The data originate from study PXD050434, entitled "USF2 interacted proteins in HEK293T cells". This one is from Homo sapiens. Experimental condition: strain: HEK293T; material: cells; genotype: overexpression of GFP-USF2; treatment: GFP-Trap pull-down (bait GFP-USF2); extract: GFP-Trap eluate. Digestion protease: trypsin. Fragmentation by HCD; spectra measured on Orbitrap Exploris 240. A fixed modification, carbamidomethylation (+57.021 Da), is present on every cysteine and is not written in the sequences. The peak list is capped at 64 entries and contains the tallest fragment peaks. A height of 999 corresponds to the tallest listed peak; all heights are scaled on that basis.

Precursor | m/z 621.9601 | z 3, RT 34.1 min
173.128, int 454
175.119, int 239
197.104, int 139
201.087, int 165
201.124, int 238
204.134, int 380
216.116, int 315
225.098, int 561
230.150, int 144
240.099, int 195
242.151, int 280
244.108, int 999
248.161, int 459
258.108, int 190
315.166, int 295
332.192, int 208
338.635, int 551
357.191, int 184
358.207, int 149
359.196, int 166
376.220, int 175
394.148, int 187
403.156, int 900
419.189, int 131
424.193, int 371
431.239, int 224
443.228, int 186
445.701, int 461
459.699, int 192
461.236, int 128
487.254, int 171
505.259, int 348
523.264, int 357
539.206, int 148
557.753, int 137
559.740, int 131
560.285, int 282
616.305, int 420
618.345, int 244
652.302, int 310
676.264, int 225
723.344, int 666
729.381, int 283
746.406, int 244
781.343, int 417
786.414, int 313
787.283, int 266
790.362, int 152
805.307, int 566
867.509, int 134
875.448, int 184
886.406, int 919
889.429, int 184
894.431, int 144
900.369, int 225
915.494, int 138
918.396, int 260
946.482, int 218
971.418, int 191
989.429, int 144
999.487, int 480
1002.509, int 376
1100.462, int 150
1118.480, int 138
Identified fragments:
248.161,y_2 +TK
376.220,y_3 +Q
505.259,y_4 +E
618.345,y_5 +L
746.406,y_6 +Q
875.448,y_7 +E
946.482,y_8 +A
225.098,b_2 +HS
424.193,b_4 +QA
523.264,b_5 +V
676.264,b_6 +E(al)
338.635,b_6^2
805.307,b_7 +E
403.156,b_7^2
918.396,b_8 +L
459.699,b_8^2
989.429,b_9 +A
1118.480,b_10 +E
559.740,b_10^2
230.150,y_2-H2O
358.207,y_3-H2O
359.196,y_3-NH3
487.254,y_4-H2O
729.381,y_6-NH3
394.148,b_7-H2O^2
971.418,b_9-H2O
1100.462,b_10-H2O
197.104,a_2
201.087,internal AE
240.099,internal EQ-H2O
242.151,internal QL
258.108,internal EQ
Interpretation: HSQAVEELAEQLEQTK with an aluminium ion in place of three protons (+23.958 Da); the site is not settled (prob. 90%)
Protein match: Myosin-9 (MYH9, P35579); Taxon: Homo sapiens; Precursor neutral mass: 1862.858 Da